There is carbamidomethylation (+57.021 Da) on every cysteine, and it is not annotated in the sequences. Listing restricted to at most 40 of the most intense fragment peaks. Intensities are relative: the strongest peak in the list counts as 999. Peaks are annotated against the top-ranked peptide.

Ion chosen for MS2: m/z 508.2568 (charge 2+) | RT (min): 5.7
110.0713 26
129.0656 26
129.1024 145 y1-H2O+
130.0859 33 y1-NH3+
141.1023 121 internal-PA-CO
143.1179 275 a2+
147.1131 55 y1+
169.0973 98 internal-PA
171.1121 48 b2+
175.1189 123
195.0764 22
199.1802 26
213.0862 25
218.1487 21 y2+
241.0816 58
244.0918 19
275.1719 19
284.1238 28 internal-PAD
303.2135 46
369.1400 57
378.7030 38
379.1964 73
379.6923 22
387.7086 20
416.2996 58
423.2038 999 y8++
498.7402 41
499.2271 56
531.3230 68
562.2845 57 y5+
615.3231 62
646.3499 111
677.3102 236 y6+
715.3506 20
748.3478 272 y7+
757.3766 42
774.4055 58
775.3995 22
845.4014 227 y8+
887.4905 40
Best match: GIPADSEQAK
Estimated probability: 99%
Mods: none
Precursor mass error: +0.8 ppm
Explained intensity: 69%
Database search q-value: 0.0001
Observed mass: 1014.499 Da
Residues the ladder does not order: G1-I2, S6-Q8

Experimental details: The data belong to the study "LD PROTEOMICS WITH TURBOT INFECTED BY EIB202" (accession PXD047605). The sample was prepared from Scophthalmus maximus. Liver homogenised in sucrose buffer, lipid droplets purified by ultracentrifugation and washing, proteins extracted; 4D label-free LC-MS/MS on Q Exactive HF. The sample: material: liver lipid droplets; time: 48 hours post-injection; treatment: PBS injection (control). Protease used: trypsin. The mass spectrometer used was Q Exactive HF, with HCD as the fragmentation method.